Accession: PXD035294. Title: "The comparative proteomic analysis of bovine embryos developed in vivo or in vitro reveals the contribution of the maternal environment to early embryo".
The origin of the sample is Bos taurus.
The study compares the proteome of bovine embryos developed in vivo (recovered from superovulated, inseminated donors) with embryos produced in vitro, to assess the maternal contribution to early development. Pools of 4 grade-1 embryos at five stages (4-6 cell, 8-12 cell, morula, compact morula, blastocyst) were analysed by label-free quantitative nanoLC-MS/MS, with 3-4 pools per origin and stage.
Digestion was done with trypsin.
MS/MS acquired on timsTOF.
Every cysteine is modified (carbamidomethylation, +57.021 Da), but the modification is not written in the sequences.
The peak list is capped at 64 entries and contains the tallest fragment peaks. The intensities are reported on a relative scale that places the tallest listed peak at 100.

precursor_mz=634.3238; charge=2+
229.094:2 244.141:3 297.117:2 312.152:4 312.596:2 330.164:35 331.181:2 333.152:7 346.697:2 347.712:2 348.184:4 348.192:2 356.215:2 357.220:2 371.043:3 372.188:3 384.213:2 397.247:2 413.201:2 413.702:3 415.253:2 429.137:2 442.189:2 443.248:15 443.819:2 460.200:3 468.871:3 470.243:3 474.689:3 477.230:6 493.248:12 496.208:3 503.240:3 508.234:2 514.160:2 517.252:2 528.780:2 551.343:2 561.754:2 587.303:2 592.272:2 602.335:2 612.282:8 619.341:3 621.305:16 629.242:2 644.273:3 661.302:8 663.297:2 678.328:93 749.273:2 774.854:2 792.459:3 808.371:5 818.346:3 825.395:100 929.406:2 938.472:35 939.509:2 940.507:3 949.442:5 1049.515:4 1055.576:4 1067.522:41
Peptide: SIEIFGQFNGR
Reliability: 0.99
Formula: C57H86N16O17
Monoisotopic mass: 1266.6357 Da
Intensity explained: 74%
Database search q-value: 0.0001
Organism: Bos taurus
Marked peaks: b3-H2O 312.152, b3 330.164, internal FGQ 333.152, internal IEI 356.215, y7(2+) 413.201, a4 415.253, b4 443.248, y4 493.248, y5 621.305, y6-NH3 661.302, y6 678.328, y7-NH3 808.371, y7 825.395, y8 938.472, y9-H2O 1049.515, y9 1067.522